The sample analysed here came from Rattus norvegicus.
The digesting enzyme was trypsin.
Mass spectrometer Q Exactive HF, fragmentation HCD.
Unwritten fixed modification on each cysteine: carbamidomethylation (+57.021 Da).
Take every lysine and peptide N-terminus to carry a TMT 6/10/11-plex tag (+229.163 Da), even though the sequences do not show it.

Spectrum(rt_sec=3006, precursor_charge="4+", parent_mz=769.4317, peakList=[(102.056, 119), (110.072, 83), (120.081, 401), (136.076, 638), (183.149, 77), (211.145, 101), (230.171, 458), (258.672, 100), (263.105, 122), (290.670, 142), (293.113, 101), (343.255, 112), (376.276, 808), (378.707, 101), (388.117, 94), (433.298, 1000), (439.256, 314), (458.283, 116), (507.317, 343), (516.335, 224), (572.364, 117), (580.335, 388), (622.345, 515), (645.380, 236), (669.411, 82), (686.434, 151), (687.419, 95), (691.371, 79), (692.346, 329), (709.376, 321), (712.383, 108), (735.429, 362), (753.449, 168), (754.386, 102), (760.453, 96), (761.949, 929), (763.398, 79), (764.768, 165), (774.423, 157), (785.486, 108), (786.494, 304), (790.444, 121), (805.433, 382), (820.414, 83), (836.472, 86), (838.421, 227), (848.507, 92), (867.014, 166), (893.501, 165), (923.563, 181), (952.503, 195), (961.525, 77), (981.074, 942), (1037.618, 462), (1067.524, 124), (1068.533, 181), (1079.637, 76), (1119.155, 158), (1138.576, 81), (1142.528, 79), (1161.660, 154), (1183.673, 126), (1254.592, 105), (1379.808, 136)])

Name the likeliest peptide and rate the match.
1) IQTYLESTKPIIDLYEEM(+15.99)GK - 0.99

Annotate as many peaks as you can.
imm. E (102.056), imm. Y (136.076), internal PI-CO (183.149), internal PI (211.145), intact tag (230.171), y3-CH4SO++ (258.672), y3++ (290.670), internal YE (293.113), b1 (343.255), y1 (376.276), y2 (433.298), internal PIID (439.256), y3-CH4SO (516.335), b3 (572.364), y3 (580.335), y4-CH4SO (645.380), y4-H2O (691.371), y4-NH3 (692.346), y4 (709.376), b4 (735.429), b9++ (761.949), y5-CH4SO (774.423), y5-H2O (820.414), y5 (838.421), b5 (848.507), b11++ (867.014), b12++ (923.563), b13++ (981.074), b14++ (1037.618), b15++ (1119.155), b16++ (1183.673)
Probable second peptide in the scan: EAFDLFDADGTGTIDMK (3+, m/z 768.72): y2 (507.317), y3 (622.345), b5 (805.433), y5 (836.472), y6 (893.501), b6 (952.503), b7 (1067.524)